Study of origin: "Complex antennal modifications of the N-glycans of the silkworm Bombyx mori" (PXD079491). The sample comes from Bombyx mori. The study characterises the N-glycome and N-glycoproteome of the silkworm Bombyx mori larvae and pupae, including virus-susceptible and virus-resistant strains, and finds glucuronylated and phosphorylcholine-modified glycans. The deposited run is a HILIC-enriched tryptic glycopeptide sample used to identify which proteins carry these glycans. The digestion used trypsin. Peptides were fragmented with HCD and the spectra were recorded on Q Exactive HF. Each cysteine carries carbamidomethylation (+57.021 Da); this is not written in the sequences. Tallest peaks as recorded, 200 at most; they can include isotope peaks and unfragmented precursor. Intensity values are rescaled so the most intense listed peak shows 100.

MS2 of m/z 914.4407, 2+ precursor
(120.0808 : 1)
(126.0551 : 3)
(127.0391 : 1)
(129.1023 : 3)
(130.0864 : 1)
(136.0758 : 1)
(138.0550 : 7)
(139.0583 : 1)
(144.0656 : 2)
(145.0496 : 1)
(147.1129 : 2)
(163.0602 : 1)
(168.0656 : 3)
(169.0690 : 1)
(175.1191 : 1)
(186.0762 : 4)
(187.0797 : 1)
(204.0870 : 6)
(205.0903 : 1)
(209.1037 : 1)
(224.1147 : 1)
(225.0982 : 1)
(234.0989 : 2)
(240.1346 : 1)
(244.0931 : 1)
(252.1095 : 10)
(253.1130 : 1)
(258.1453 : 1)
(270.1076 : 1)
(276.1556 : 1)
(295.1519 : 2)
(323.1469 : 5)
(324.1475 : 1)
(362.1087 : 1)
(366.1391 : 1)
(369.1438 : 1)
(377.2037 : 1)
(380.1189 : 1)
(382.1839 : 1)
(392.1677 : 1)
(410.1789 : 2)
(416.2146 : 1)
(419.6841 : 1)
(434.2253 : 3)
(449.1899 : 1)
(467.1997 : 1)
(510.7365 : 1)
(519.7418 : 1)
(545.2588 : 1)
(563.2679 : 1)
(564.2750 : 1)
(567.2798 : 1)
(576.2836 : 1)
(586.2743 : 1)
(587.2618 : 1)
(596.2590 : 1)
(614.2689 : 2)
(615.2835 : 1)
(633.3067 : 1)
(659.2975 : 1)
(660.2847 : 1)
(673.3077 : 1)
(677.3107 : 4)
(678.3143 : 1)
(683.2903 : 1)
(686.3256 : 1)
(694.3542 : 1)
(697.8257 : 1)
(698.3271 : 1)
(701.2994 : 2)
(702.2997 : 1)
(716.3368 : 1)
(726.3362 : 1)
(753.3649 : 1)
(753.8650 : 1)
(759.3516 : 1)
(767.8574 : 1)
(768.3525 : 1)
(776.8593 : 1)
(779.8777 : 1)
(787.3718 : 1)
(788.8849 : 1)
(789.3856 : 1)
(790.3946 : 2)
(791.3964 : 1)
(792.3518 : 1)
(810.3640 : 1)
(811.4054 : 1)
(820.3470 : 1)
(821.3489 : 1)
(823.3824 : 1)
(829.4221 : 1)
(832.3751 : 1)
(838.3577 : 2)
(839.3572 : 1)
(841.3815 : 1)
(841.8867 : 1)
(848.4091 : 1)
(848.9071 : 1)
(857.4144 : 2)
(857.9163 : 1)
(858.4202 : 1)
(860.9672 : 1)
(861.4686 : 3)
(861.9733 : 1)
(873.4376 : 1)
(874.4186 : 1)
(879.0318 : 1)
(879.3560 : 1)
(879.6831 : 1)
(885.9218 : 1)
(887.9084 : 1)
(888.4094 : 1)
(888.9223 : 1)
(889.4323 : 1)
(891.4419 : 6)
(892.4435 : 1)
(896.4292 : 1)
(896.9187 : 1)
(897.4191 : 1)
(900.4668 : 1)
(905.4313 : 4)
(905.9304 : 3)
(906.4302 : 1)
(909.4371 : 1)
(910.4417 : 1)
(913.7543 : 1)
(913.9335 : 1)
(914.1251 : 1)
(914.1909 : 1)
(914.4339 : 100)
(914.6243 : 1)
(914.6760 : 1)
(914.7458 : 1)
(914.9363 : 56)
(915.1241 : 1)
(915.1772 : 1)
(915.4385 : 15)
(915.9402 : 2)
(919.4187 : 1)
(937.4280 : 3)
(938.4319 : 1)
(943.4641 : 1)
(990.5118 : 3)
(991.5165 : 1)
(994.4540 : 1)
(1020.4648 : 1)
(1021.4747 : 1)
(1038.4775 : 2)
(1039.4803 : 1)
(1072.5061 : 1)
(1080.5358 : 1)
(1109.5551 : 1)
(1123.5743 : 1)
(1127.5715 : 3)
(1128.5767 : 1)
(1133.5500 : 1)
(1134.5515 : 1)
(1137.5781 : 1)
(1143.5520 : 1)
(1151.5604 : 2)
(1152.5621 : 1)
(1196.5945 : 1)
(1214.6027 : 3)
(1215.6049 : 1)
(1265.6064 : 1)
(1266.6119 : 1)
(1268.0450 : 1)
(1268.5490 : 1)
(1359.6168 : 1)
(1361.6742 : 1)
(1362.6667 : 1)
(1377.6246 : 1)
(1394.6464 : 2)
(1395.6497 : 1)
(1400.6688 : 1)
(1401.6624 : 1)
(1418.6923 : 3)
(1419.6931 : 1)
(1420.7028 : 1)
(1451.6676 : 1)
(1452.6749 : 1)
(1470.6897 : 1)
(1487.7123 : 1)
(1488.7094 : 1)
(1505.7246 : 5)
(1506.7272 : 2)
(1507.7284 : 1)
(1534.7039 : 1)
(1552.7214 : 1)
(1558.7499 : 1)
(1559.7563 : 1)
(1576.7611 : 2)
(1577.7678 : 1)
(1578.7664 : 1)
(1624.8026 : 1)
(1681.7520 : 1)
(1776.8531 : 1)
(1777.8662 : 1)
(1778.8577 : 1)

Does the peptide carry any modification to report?
No reportable modification.

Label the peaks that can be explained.
- 147.1129: y1
- 276.1556: y2
- 377.2037: y3
- 434.2253: y4
- 563.2679: y5
- 677.3107: y6
- 790.3946: y7
- 891.4419: y8
- 990.5118: y9
- 1127.5715: y10
- 1214.6027: y11
- 1361.6742: y12
- 1418.6923: y13
- 1505.7246: y14
- 753.3649: y14^2
- 1576.7611: y15
- 788.8849: y15^2
- 857.4144: y16^2
- 885.9218: y17^2
- 252.1095: b3
- 323.1469: b4
- 410.1789: b5
- 467.1997: b6
- 614.2689: b7
- 701.2994: b8
- 838.3577: b9
- 419.6841: b9^2
- 937.4280: b10
- 1038.4775: b11
- 519.7418: b11^2
- 1151.5604: b12
- 576.2836: b12^2
- 1265.6064: b13
- 633.3067: b13^2
- 1394.6464: b14
- 697.8257: b14^2
- 1451.6676: b15
- 726.3362: b15^2
- 1552.7214: b16
- 776.8593: b16^2
- 1681.7520: b17
- 841.3815: b17^2
- 129.1023: y1-H2O
- 130.0864: y1-NH3
- 258.1453: y2-H2O
- 416.2146: y4-H2O
- 545.2588: y5-H2O
- 659.2975: y6-H2O
- 660.2847: y6-NH3
- 873.4376: y8-H2O
- 874.4186: y8-NH3
- 1109.5551: y10-H2O
- 1196.5945: y11-H2O
- 1487.7123: y14-H2O
- 1558.7499: y15-H2O
- 779.8777: y15-H2O^2
- 848.4091: y16-H2O^2
- 234.0989: b3-H2O
- 392.1677: b5-H2O
- 449.1899: b6-H2O
- 596.2590: b7-H2O
- 683.2903: b8-H2O
- 820.3470: b9-H2O
- 919.4187: b10-H2O
- 1020.4648: b11-H2O
- 510.7365: b11-H2O^2
- 1133.5500: b12-H2O
- 567.2798: b12-H2O^2
- 1377.6246: b14-NH3
- 1534.7039: b16-H2O
- 767.8574: b16-H2O^2
- 832.3751: b17-H2O^2
- 224.1147: a3
- 295.1519: a4
- 382.1839: a5
- 586.2743: a7
- 673.3077: a8
- 810.3640: a9
- 909.4371: a10
- 905.4313: p-H2O^2
- 914.4339: p^2
- 209.1037: internal HA
- 225.0982: internal SH
- 244.0931: internal NE
- 120.0808: imm(F)
- 253.1130: b3 13C
- 324.1475: b4 13C
- 564.2750: y5 13C
- 678.3143: y6 13C
- 698.3271: b14^2 13C
- 702.2997: b8 13C
- 753.8650: y14^2 13C
- 768.3525: b16-H2O^2 13C
- 789.3856: y15^2 13C
- 791.3964: y7 13C
- 821.3489: b9-H2O 13C
- 839.3572: b9 13C
- 841.8867: b17^2 13C
- 848.9071: y16-H2O^2 13C
- 857.9163: y16^2 13C
- 858.4202: y16^2 13C2
- 892.4435: y8 13C
- 905.9304: p-H2O^2 13C
- 906.4302: p-H2O^2 13C2
- 910.4417: a10 13C
- 938.4319: b10 13C
- 991.5165: y9 13C
- 1021.4747: b11-H2O 13C
- 1039.4803: b11 13C
- 1128.5767: y10 13C
- 1134.5515: b12-H2O 13C
- 1152.5621: b12 13C
- 1215.6049: y11 13C
- 1266.6119: b13 13C
- 1362.6667: y12 13C
- 1395.6497: b14 13C
- 1419.6931: y13 13C
- 1420.7028: y13 13C2
- 1452.6749: b15 13C
- 1488.7094: y14-H2O 13C
- 1506.7272: y14 13C
- 1507.7284: y14 13C2
- 1559.7563: y15-H2O 13C
- 1577.7678: y15 13C
- 1578.7664: y15 13C2

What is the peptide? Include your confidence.
GGHASGFSHVTINEGTEK
P(correct): 0.99
Close rivals: nothing close

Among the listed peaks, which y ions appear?
y1, y2, y3, y4, y5, y6, y7, y8, y9, y10, y11, y12, y13, y14, y15, y16 and y17.